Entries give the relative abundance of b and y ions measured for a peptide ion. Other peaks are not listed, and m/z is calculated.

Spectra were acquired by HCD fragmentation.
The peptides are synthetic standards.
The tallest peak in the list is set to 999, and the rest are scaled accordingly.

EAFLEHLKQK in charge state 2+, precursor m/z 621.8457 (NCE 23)
147.113 / 282 y1;
201.087 / 276 b2;
275.171 / 365 y2;
348.155 / 322 b3;
403.266 / 295 y3;
448.272 / 113 y7 2+;
461.239 / 105 b4;
516.350 / 240 y4;
521.806 / 999 y8 2+;
548.793 / 218 b9 2+;
557.324 / 430 y9 2+;
590.282 / 145 b5;
653.409 / 563 y5;
727.341 / 164 b6;
782.452 / 572 y6;
840.425 / 351 b7;
895.536 / 449 y7;
968.520 / 342 b8;
1042.604 / 191 y8;
1096.579 / 273 b9

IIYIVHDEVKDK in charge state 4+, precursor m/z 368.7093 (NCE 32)
147.113 / 257 y1;
227.175 / 88 b2;
245.155 / 46 y4 2+;
262.140 / 393 y2;
290.815 / 7 y7 3+;
323.838 / 4 y8 3+;
367.190 / 8 y6 2+;
390.235 / 227 y3;
390.239 / 227 b3;
435.719 / 999 y7 2+;
485.254 / 343 y8 2+;
489.303 / 135 y4;
541.796 / 125 y9 2+;
541.798 / 125 b9 2+;
618.346 / 118 y5;
623.327 / 75 y10 2+;
733.373 / 361 y6;
870.432 / 237 y7;
969.500 / 104 y8

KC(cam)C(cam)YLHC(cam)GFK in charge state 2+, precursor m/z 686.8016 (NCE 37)
147.113 / 344 y1;
289.133 / 213 b2;
294.181 / 217 y2;
351.203 / 287 y3;
431.689 / 99 b6 2+;
449.164 / 38 b3;
511.233 / 999 y4;
511.704 / 34 b7 2+;
540.215 / 75 b8 2+;
612.227 / 47 b4;
622.754 / 45 y9 2+;
648.292 / 866 y5;
725.311 / 170 b5;
761.376 / 258 y6;
862.370 / 157 b6;
924.440 / 256 y7;
1022.401 / 30 b7;
1079.422 / 25 b8;
1084.470 / 310 y8;
1226.490 / 48 b9;
1244.501 / 346 y9

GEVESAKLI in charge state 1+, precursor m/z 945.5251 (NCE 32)
187.071 / 215 b2;
245.186 / 45 y2;
286.140 / 315 b3;
373.281 / 459 y3;
415.182 / 161 b4;
444.318 / 110 y4;
502.214 / 164 b5;
531.350 / 118 y5;
573.251 / 335 b6;
660.393 / 76 y6;
701.346 / 131 b7;
759.461 / 39 y7;
814.430 / 999 b8

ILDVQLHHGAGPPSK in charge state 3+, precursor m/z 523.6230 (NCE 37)
147.113 / 318 y1;
227.175 / 315 b2;
234.145 / 112 y2;
331.198 / 332 y3;
342.202 / 232 b3;
375.698 / 115 y8 2+;
410.240 / 107 b7 2+;
428.250 / 688 y4;
444.228 / 220 y9 2+;
485.272 / 420 y5;
564.799 / 73 y11 2+;
569.329 / 64 b5;
613.330 / 808 y7;
614.333 / 711 y12 2+;
671.847 / 748 y13 2+;
728.389 / 260 y14 2+;
750.389 / 999 y8;
887.448 / 772 y9;
1000.532 / 450 y10